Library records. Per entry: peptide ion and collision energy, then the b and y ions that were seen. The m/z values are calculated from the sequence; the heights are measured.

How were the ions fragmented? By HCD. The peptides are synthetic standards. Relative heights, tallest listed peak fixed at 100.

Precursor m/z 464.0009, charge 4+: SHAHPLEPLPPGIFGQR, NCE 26
175.119	5	y1
225.098	4	b2
254.137	24	y4 2+
265.627	1	b5 2+
296.135	2	b3
303.178	4	y2
310.679	3	y5 2+
322.169	5	b6 2+
360.199	46	y3
360.526	2	b10 3+
386.690	15	b7 2+
387.716	8	y7 2+
411.884	1	b12 3+
433.194	12	b4
435.217	100	b8 2+
436.243	38	y8 2+
491.759	60	b9 2+
507.267	84	y4
540.285	14	b10 2+
588.812	2	b11 2+
617.322	19	b12 2+
620.352	7	y5
643.331	5	b6
673.864	3	b13 2+
677.373	30	y6
772.374	16	b7
774.426	48	y7
869.426	3	b8
871.478	2	y8
982.510	52	b9
1233.637	2	b12

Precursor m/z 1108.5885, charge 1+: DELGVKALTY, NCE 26
245.077	4	b2
358.161	6	b3
415.182	39	b4
514.251	46	b5
595.345	41	y5
642.346	13	b6
694.413	5	y6
713.383	83	b7
751.435	11	y7
826.467	100	b8
864.519	13	y8
927.515	54	b9
993.562	10	y9

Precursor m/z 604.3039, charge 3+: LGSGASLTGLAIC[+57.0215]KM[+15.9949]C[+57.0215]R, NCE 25
171.113	26	b2
175.119	3	y1
258.145	8	b3
386.203	4	b5
477.720	2	y7 2+
482.185	1	y3
534.262	2	y8 2+
562.772	10	y9 2+
586.320	6	b7
613.296	26	y10 2+
669.838	17	y11 2+
713.354	57	y12 2+
744.389	2	b9
748.873	20	y13 2+
770.311	5	y5
777.383	33	y14 2+
820.899	63	y15 2+
849.410	100	y16 2+
883.395	3	y6
954.432	4	y7

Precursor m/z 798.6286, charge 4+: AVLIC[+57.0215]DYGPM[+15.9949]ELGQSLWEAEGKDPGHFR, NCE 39
171.113	28	b2
175.119	16	y1
284.197	22	b3
322.187	5	y2
397.281	4	b4
459.246	2	y3
516.268	4	y4
557.275	4	y10 2+
613.320	100	y5
621.797	2	y11 2+
714.836	3	y12 2+
728.347	7	y6
771.378	2	y13 2+
814.894	2	y14 2+
892.423	3	b8
907.434	6	y16 2+
913.464	8	y8
963.977	2	y17 2+
1042.506	4	y9
1113.544	10	y10
1242.586	7	y11
1428.666	6	y12

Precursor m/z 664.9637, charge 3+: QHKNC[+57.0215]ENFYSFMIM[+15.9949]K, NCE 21
147.113	8	y1
294.148	9	y2
399.172	6	b6 2+
407.232	10	y3
456.193	5	b7 2+
468.222	8	y7 2+
529.727	24	b8 2+
538.273	9	y4
541.756	6	y8 2+
611.259	30	b9 2+
685.341	29	y5
772.373	100	y6
793.829	9	b12 2+
864.383	18	y13 2+
935.437	81	y7
1082.505	23	y8

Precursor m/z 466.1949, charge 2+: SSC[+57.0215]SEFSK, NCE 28
147.113	13	y1
175.071	38	b2
234.145	13	y2
335.102	2	b3
379.163	42	y6 2+
381.213	14	y3
422.679	15	y7 2+
510.256	12	y4
597.288	62	y5
757.319	100	y6
844.351	15	y7